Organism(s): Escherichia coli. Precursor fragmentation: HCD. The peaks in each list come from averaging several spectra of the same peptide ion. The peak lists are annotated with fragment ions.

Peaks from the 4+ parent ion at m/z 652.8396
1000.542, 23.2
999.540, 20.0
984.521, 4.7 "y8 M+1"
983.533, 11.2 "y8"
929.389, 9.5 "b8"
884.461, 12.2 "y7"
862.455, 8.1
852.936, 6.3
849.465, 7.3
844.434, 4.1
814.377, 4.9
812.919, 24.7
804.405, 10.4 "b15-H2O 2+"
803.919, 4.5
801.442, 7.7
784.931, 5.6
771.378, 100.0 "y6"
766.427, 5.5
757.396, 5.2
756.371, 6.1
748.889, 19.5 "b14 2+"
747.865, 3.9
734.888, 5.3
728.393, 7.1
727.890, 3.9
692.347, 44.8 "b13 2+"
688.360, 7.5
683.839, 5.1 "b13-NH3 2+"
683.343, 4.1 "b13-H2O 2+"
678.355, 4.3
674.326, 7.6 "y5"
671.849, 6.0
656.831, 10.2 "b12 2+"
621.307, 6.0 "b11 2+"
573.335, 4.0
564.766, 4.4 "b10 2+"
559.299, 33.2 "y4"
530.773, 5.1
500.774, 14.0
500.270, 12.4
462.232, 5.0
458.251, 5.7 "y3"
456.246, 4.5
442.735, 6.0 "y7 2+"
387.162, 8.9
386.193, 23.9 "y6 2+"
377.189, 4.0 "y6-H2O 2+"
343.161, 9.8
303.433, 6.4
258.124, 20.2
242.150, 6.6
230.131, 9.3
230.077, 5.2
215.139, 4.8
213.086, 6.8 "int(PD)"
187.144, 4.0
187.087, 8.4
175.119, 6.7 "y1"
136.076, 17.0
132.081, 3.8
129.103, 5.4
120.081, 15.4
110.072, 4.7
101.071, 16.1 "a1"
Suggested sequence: QRAEEEADKAIAALQ[Deamidated]VLPDTPWR
Posterior probability: 99%
Chemical formula: C114H182N32O38
Intensity explained: 50%
Organism: Escherichia coli
Residues the ladder does not order: Q1-D8, K9-A10, P21-W22